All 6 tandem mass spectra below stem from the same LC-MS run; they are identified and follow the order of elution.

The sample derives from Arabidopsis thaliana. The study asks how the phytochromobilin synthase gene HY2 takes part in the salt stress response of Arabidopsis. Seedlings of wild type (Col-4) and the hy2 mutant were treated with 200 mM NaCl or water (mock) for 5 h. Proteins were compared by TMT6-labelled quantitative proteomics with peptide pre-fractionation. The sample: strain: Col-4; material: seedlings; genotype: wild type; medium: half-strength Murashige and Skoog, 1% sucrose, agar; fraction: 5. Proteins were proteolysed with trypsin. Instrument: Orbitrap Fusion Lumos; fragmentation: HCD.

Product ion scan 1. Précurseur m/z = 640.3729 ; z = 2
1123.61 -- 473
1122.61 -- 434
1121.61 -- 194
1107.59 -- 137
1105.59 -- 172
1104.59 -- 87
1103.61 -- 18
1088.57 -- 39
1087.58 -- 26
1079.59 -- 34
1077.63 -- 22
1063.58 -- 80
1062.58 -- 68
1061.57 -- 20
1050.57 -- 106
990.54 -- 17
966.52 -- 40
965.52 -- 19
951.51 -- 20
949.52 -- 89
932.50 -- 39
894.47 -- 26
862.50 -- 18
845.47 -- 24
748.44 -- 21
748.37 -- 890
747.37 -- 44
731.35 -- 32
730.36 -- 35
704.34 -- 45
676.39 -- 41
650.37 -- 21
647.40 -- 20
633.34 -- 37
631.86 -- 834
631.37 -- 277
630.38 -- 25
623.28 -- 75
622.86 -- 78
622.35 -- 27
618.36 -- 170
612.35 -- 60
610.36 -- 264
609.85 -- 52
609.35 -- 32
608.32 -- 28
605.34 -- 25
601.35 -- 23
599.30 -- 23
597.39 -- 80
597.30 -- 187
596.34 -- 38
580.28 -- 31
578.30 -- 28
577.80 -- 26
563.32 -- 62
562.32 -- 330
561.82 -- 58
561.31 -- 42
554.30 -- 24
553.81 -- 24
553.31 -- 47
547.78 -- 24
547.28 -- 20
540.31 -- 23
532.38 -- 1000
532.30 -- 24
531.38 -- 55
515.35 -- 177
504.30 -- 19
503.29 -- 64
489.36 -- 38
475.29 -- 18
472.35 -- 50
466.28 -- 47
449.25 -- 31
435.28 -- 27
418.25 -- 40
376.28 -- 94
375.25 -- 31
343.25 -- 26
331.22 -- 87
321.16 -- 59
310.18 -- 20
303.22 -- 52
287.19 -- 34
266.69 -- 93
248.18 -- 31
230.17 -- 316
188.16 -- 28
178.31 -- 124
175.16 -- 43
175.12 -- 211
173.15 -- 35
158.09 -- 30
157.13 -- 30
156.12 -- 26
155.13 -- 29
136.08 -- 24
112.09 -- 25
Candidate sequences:
1. [+229.1629]-TSNTDK[+229.1629]R [0.99]
Marked peaks: 112.09 [immonium R-NH3], 158.09 [y1-NH3], 175.12 [y1], 230.17 [intact tag], 303.22 [a1], 331.22 [b1], 418.25 [b2], 504.30 [a3], 515.35 [y2-NH3], 532.38 [y2], 553.31 [b6++], 605.34 [a4], 630.38 [y3-NH3], 631.37 [parent-H2O++], 631.86 [parent-NH3++], 633.34 [b4], 647.40 [y3], 730.36 [b5-H2O], 731.35 [b5-NH3], 748.37 [b5], 845.47 [y5-NH3], 862.50 [y5], 932.50 [y6-NH3], 949.52 [y6]

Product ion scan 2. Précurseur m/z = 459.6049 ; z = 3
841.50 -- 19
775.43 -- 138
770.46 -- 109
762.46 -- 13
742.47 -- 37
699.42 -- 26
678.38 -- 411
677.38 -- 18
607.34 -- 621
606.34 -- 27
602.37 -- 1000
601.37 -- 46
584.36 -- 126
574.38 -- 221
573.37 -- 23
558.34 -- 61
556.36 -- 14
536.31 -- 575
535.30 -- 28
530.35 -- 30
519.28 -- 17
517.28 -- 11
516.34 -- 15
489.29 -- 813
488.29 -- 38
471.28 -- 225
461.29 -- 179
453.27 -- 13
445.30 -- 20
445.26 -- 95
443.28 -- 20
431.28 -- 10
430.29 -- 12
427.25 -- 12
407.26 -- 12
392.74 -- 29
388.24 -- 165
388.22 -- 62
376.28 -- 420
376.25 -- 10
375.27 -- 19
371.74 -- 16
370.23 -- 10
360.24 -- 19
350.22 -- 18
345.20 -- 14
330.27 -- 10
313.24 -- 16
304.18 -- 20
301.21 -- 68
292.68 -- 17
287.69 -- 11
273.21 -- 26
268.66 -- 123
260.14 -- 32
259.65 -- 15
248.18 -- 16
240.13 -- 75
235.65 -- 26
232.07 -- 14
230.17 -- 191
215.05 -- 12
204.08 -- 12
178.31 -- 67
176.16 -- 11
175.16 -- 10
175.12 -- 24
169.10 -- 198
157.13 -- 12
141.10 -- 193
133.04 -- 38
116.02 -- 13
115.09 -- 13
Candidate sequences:
1. [+229.1629]-ASTLPAAC[+57.0215]K[+229.1629] [0.99]
Marked peaks: 133.04 [immonium C(cam)], 141.10 [int(PA-CO)], 169.10 [int(PA)], 204.08 [int(AC[+57.0215]-CO)], 230.17 [intact tag], 232.07 [int(AC[+57.0215])], 240.13 [int(PAA)], 260.14 [y2-NH3++], 268.66 [y2++], 273.21 [a1], 301.21 [b1], 304.18 [y3++], 360.24 [a2], 370.23 [b2-H2O], 376.28 [y1], 388.22 [y5++], 388.24 [b2], 461.29 [a3], 471.28 [b3-H2O], 489.29 [b3], 519.28 [y2-NH3], 536.31 [y2], 574.38 [a4], 584.36 [b4-H2O], 602.37 [b4], 607.34 [y3], 678.38 [y4], 699.42 [b5], 742.47 [a6], 770.46 [b6], 775.43 [y5], 841.50 [b7]

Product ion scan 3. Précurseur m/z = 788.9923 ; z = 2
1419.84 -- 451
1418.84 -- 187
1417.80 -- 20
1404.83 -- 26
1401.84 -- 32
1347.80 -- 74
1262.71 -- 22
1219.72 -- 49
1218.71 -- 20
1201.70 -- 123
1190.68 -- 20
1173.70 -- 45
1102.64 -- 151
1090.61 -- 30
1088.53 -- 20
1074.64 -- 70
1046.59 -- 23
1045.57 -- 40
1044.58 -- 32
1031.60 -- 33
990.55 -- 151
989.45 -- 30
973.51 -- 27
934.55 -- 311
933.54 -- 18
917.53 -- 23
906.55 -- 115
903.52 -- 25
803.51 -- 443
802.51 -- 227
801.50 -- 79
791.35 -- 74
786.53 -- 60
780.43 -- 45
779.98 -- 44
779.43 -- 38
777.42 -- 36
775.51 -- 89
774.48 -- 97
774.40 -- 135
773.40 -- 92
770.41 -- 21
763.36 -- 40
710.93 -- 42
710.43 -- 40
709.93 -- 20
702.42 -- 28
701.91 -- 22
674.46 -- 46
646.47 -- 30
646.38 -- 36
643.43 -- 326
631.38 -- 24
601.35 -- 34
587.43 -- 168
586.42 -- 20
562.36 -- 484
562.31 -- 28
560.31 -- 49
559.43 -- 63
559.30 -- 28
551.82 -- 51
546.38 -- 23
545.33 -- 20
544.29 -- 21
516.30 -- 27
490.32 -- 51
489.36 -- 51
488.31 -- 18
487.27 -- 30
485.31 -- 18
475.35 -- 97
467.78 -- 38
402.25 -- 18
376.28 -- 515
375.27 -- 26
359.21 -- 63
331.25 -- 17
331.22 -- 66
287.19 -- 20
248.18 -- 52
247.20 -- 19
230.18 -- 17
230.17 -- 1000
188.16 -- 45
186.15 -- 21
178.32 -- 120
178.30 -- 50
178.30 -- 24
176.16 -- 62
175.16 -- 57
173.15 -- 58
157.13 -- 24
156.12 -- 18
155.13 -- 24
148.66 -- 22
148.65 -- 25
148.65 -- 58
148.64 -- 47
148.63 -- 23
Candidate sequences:
1. [+229.1629]-K[+229.1629]SEMPAVK[+229.1629] [0.99]
Marked peaks: 230.17 [intact tag], 376.28 [y1], 467.78 [b4++], 475.35 [y2], 516.30 [b5++], 546.38 [y3], 551.82 [b6++], 559.43 [a1], 587.43 [b1], 601.35 [b7++], 643.43 [y4], 646.47 [a2], 674.46 [b2], 774.48 [y5], 775.51 [a3], 779.98 [parent-H2O++], 803.51 [b3], 903.52 [y6], 906.55 [a4], 917.53 [b4-NH3], 934.55 [b4], 990.55 [y7], 1031.60 [b5], 1074.64 [a6], 1102.64 [b6], 1173.70 [a7], 1201.70 [b7]

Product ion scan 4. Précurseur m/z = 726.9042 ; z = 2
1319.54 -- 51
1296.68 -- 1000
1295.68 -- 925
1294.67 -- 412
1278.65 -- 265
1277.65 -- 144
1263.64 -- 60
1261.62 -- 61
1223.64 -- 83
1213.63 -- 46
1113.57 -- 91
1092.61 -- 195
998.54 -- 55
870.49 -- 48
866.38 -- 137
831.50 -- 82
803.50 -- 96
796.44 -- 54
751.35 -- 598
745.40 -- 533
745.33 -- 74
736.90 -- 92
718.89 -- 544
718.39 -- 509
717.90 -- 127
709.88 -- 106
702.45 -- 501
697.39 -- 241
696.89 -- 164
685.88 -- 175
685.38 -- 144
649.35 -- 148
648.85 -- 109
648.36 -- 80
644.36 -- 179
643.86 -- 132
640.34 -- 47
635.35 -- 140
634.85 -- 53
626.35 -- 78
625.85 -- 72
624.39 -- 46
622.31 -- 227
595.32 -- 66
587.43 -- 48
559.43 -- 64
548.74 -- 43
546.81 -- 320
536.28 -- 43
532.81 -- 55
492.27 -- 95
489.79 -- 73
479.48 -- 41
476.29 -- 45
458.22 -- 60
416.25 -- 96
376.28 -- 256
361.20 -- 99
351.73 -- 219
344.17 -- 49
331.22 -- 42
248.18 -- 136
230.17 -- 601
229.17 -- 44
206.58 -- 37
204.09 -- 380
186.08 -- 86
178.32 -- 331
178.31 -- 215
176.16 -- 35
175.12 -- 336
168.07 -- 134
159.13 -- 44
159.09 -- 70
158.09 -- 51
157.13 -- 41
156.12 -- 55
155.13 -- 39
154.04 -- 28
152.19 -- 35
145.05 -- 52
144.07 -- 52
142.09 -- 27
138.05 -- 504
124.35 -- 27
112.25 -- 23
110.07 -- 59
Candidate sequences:
1. [+229.1629]-K[+229.1629]DEFNWR [0.99]
Marked peaks: 158.09 [y1-NH3], 159.09 [immonium W], 175.12 [y1], 230.17 [intact tag], 344.17 [y2-NH3], 361.20 [y2], 458.22 [y3-NH3], 489.79 [b4++], 546.81 [b5++], 559.43 [a1], 587.43 [b1], 622.31 [y4], 702.45 [b2], 717.90 [parent-H2O++], 718.39 [parent-NH3++], 718.89 [parent-NH3++ isotope], 751.35 [y5], 803.50 [a3], 831.50 [b3], 866.38 [y6], 1092.61 [b5]

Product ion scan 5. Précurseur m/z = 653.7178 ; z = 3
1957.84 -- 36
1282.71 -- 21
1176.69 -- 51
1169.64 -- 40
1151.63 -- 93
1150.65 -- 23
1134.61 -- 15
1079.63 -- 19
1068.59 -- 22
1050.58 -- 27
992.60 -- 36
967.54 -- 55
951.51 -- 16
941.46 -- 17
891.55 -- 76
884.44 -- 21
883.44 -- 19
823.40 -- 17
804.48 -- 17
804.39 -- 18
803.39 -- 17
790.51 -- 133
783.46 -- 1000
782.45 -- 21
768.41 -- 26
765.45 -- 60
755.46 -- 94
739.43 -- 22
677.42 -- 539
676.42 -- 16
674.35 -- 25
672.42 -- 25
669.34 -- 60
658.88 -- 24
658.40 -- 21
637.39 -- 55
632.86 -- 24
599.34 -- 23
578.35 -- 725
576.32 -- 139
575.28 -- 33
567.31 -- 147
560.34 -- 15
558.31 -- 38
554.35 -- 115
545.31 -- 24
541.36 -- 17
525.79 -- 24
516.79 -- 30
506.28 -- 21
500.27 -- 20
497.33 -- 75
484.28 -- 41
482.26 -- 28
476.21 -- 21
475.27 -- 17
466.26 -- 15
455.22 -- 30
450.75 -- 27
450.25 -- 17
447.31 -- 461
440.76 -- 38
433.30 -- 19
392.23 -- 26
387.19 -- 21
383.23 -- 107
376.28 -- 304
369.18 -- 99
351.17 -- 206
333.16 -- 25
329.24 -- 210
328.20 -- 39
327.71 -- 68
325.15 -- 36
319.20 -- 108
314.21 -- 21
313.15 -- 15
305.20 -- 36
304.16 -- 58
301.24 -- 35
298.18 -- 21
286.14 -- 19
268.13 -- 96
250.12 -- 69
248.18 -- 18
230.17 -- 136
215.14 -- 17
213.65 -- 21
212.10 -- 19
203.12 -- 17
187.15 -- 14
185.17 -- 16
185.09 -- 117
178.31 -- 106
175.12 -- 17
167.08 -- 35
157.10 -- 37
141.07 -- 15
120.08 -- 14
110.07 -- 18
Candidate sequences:
1. [+229.1629]-VPAGTQPSTTLVMAK[+229.1629] [0.99]
Marked peaks: 157.10 [int(PS-CO)], 167.08 [int(PS-H2O)], 185.09 [int(PS)], 187.15 [int(TL-CO)], 215.14 [int(TL)], 230.17 [intact tag], 268.13 [int(PST-H2O)], 286.14 [int(PST)], 301.24 [a1], 313.15 [int(QPS)], 314.21 [int(TLV)], 329.24 [b1], 376.28 [y1], 387.19 [int(PSTT)], 447.31 [y2], 455.22 [int(PAGTQ)], 497.33 [b3], 500.27 [int(PSTTL)], 554.35 [b4], 560.34 [y3-H2O], 578.35 [y3], 599.34 [int(PSTTLV)], 637.39 [b5-H2O], 677.42 [y4], 755.46 [a6], 765.45 [b6-H2O], 783.46 [b6], 790.51 [y5], 891.55 [y6], 967.54 [b8], 992.60 [y7], 1050.58 [b9-H2O], 1068.59 [b9], 1079.63 [y8], 1151.63 [b10-H2O], 1169.64 [b10], 1176.69 [y9], 1282.71 [b11]

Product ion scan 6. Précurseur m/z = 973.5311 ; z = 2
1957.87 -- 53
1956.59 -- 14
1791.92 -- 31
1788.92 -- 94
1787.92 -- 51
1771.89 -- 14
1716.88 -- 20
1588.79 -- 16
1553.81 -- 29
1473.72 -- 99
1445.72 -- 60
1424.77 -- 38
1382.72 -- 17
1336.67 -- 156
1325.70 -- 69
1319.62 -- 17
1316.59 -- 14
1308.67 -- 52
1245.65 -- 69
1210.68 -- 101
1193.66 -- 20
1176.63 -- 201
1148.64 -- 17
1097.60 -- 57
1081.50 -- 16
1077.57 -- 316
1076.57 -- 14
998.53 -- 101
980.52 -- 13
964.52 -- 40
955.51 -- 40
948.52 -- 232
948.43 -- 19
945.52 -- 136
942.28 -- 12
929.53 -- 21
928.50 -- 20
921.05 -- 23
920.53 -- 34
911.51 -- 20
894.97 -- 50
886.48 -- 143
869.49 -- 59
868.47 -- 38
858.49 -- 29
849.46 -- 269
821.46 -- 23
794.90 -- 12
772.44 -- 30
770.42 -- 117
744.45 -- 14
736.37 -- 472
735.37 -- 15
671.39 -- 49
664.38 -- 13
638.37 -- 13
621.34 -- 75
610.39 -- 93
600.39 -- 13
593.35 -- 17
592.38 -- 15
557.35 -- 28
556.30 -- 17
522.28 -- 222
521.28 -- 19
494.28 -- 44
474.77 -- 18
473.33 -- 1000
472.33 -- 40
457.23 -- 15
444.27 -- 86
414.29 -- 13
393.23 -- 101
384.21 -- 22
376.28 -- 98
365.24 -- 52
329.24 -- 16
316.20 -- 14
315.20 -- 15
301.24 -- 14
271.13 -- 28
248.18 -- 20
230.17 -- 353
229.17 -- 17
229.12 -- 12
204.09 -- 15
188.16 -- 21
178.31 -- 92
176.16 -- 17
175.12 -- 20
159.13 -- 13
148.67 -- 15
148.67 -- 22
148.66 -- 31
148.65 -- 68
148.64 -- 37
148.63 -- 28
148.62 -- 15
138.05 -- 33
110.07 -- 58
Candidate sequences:
1. [+229.1629]-YEVDLVEVC[+57.0215]HPK[+229.1629] [0.99]
Marked peaks: 110.07 [immonium H], 229.12 [int(EV)], 230.17 [intact tag], 365.24 [a1], 376.28 [y1], 393.23 [b1], 457.23 [int(EVDL)], 473.33 [y2], 494.28 [a2], 522.28 [b2], 592.38 [y3-H2O], 593.35 [a3], 610.39 [y3], 621.34 [b3], 736.37 [b4], 770.42 [y4], 821.46 [a5], 849.46 [b5], 869.49 [y5], 920.53 [a6], 948.52 [b6], 964.52 [parent-H2O++], 980.52 [y6-H2O], 998.53 [y6], 1077.57 [b7], 1097.60 [y7], 1148.64 [a8], 1176.63 [b8], 1193.66 [y8-NH3], 1210.68 [y8], 1308.67 [y9-NH3], 1325.70 [y9], 1336.67 [b9], 1424.77 [y10], 1445.72 [a10], 1473.72 [b10], 1553.81 [y11]